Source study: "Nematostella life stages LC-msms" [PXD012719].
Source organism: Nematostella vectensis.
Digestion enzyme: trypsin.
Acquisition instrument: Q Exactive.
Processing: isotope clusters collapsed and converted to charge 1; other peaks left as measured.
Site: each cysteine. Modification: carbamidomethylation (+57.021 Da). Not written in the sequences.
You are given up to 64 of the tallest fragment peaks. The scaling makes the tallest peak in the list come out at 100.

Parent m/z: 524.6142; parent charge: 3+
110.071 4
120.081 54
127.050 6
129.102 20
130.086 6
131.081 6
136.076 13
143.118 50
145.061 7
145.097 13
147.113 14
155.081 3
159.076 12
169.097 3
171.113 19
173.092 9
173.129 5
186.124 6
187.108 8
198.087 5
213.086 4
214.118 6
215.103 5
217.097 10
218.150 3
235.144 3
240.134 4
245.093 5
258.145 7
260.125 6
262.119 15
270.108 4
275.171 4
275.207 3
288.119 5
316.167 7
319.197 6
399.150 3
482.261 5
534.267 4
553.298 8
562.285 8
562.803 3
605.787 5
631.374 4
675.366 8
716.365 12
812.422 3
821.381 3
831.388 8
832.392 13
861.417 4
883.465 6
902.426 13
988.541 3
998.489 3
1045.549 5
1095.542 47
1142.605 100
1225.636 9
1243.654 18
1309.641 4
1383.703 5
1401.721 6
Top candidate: AVSATPGDELENLKK - near certain, 99%
Mods: none; Chemical formula: C67H114N18O25; Mass error: +0.3 ppm; Backbone bonds with an ion: 8 of 14; Protein match: Uncharacterized protein (NEMVEDRAFT_v1g220404, A7T0F6); Location: 18-32; Taxon: Nematostella vectensis; Measured neutral mass: 1570.821 Da
Assigned peaks:
y1-H2O	129.102
y1-NH3	130.086
a2	143.118
y1	147.113
b2	171.113
b3-H2O	240.134
b3	258.145
int. SAT	260.125
int. PGD	270.108
y2	275.207
int. PGDE	399.150
y10-H2O++	562.803
y5	631.374
y9	1045.549
y10	1142.605
y11-H2O	1225.636
y11	1243.654
y13-H2O	1383.703
y13	1401.721